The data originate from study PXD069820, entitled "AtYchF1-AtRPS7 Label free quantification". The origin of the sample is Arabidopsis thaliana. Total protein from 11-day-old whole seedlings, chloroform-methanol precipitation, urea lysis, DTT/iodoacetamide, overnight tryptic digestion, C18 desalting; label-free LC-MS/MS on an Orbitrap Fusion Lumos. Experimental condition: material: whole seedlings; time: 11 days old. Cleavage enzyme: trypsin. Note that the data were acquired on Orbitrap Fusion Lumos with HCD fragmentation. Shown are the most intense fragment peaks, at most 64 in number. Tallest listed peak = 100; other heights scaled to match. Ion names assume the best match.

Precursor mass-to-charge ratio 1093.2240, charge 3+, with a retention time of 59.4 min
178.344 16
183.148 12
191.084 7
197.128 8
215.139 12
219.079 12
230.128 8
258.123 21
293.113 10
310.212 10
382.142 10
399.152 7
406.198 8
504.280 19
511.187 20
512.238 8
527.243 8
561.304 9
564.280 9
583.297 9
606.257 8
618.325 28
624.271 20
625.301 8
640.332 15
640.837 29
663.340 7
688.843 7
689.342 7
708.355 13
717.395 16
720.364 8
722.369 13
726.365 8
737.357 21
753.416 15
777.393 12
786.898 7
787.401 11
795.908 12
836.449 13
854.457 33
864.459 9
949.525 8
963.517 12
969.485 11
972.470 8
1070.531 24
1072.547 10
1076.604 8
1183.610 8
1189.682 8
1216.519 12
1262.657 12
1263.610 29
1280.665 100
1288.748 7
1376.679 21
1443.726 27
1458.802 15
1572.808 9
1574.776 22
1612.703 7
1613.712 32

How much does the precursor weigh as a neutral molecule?
First m/z − 1.00728, then × 3: 3276.650 Da.

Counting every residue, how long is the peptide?
It has 29 residues.

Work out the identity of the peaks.
504.280 [y4+]; 561.304 [y5+]; 618.325 [y6+]; 717.395 [y7+]; 854.457 [y8+]; 969.485 [y9+]; 1070.531 [y10+]; 1183.610 [y11+]; 1280.665 [y12+]; 640.837 [y12++]; 1443.726 [y13+]; 722.369 [y13++]; 1574.776 [y14+]; 219.079 [b2+]; 382.142 [b3+]; 511.187 [b4+]; 624.271 [b5+]; 737.357 [b6+]; 1376.679 [b12+]; 688.843 [b12++]; 795.908 [b14++]; 1262.657 [y12-H2O+]; 606.257 [b5-H2O+]; 1572.808 [b14-H2O+]; 786.898 [b14-H2O++]; 787.401 [b14-NH3++]; 191.084 [a2+]; 197.128 [internal-IT-H2O]; 215.139 [internal-IT]; 293.113 [internal-YE]; 399.152 [internal-PDGE]; 406.198 [internal-YEL]; 512.238 [internal-PDGEL]; 564.280 [internal-PITDH]; 689.342 [b12++ 13C]

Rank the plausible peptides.
SMYELLKPDGELITLMYPITDHVGGPPYK, confident, 99%

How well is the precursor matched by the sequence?
The calculated value is m/z 1093.2223, and the resulting error is +1.6 ppm.

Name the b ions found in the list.
b2, b3, b4, b5, b6, b12 and b14.

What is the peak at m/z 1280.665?
At m/z 1280.665: y12+, corresponding to the last 12 residues (PITDHVGGPPYK), charge 1+.

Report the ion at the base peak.
At m/z 1280.665 the ion is y12+, which denotes the last 12 residues (PITDHVGGPPYK), charge 1+.